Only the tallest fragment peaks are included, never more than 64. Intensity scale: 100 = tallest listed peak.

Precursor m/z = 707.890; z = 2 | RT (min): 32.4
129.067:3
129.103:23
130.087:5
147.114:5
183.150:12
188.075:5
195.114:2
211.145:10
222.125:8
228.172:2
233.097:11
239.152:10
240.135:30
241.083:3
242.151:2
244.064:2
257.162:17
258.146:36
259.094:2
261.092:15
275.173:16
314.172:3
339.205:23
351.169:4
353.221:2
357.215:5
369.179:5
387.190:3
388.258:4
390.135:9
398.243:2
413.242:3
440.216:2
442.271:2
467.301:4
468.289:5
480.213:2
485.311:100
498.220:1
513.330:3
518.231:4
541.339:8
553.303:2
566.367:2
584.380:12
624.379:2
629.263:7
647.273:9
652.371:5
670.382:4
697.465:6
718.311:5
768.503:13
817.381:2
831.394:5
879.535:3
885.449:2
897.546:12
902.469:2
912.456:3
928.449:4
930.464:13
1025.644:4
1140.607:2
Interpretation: MEEKEALVPIQK - very strong
Monoisotopic mass: 1413.7538 Da
Share of listed intensity explained: 79%
Protein match: Dickkopf-like protein 1 (DKKL1, Q9UK85)
Location: 143-154
Taxon: Homo sapiens
Observed mass: 1413.765 Da
Residues whose order the peaks leave open: M1-E2
Assigned peaks: 485.31 is y4; 258.15 is y2-NH3; 339.21 is PIQ internal; 129.10 is y1-H2O; 257.16 is y2-H2O; 275.17 is y2; 261.09 is b2; 930.46 is b8; 768.50 is y7; 584.38 is y5; 897.55 is y8; 183.15 is PI-CO internal; 233.10 is a2; 211.15 is PI internal; 390.14 is b3; 647.27 is b5; 629.26 is b5-H2O; 697.47 is y6; 831.39 is b7; 369.18 is EEK-H2O internal; 718.31 is b6; 147.11 is y1; 468.29 is y4-NH3; 130.09 is y1-NH3; 388.26 is y3; 518.23 is b4; 1025.64 is y9; 467.30 is y4-H2O; 314.17 is EAL internal; 387.19 is EEK internal; 912.46 is b8-H2O; 413.24 is EALV internal; 879.54 is y8-H2O; 241.08 is EE-H2O internal; 259.09 is EE internal; 1140.61 is b10; 242.15 is IQ internal; 442.27 is KEAL internal; 902.47 is a8

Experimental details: Organism: Homo sapiens. Enzyme used for proteolysis: trypsin. These are HCD spectra.